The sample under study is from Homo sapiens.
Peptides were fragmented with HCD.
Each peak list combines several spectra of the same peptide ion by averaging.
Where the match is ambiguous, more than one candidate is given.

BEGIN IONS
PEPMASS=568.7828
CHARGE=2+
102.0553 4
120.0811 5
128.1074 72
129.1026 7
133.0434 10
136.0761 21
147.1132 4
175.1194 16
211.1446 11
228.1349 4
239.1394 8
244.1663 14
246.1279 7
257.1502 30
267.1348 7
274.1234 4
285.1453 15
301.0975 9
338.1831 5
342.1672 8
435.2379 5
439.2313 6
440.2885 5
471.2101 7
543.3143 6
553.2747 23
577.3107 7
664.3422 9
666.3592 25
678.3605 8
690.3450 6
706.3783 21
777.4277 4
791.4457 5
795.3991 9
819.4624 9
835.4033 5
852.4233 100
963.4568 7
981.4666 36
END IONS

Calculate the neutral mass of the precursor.
Subtract 1.00728 from the m/z and multiply the result by 2: 1135.551 Da.

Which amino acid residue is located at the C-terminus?
Arginine, R.

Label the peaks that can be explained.
175.1194 is y1 +R | 338.1831 is y2 +Y | 439.2313 is y3 +T | 553.2747 is y4 +N | 666.3592 is y5 +I | 795.3991 is y6 +E | 852.4233 is y7 +G | 981.4666 is y8 +E | 285.1453 is b2 +(ac)-LE | 342.1672 is b3 +G | 471.2101 is b4 +E | 835.4033 is y7-NH3 | 963.4568 is y8-H2O | 267.1348 is b2-H2O | 128.1074 is a1 | 257.1502 is a2 | 228.1349 is int(IN) | 102.0553 is Imm-E | 136.0761 is Imm-Y

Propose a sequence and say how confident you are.
(ac)-LEGEINTYR
Confidence: 99%
Alternatives: -

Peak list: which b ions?
b2, b3 and b4.

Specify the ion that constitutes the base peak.
m/z 852.4233 is due to y7, that is, the last 7 residues (GEINTYR), charge 1+.

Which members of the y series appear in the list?
y1, y2, y3, y4, y5, y6, y7 and y8.

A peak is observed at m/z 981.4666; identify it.
m/z 981.4666 is y8: the last 8 residues (EGEINTYR), charge 1+.